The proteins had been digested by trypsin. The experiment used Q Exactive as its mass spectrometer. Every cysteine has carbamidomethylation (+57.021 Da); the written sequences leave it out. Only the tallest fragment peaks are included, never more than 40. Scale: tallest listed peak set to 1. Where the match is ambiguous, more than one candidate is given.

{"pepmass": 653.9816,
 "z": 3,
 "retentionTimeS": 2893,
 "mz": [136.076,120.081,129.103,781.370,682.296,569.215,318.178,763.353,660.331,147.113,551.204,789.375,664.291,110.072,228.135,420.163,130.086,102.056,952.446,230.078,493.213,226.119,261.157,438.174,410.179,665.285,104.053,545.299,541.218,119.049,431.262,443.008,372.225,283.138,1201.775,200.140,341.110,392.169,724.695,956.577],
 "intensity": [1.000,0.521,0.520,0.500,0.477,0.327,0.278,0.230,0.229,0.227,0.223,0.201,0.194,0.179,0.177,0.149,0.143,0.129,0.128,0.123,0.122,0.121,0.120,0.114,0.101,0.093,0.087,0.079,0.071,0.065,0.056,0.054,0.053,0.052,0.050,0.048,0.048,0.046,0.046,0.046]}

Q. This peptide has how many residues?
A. Its length is 17 residues.

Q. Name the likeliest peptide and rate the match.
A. EGNHMLVLNYEDNLGNK (near certain, 99%)

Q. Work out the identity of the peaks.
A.
- a1+, 102.056
- immonium M, 104.053
- immonium H, 110.072
- y1-H2O+, 129.103
- y1-NH3+, 130.086
- immonium Y, 136.076
- y1+, 147.113
- LN-CO internal, 200.140
- LN internal, 228.135
- DN internal, 230.078
- y2+, 261.157
- y3+, 318.178
- a4+, 410.179
- b4-H2O+, 420.163
- y4+, 431.262
- b4+, 438.174
- a5+, 541.218
- y5+, 545.299
- b5-H2O+, 551.204
- b5+, 569.215
- y6+, 660.331
- b6-H2O+, 664.291
- b6+, 682.296
- b7-H2O+, 763.353
- b7+, 781.370
- y7+, 789.375
- y8+, 952.446

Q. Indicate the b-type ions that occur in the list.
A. b4, b5, b6 and b7.

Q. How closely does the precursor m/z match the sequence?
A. With a calculated m/z of 653.9792, the error comes to +3.7 ppm.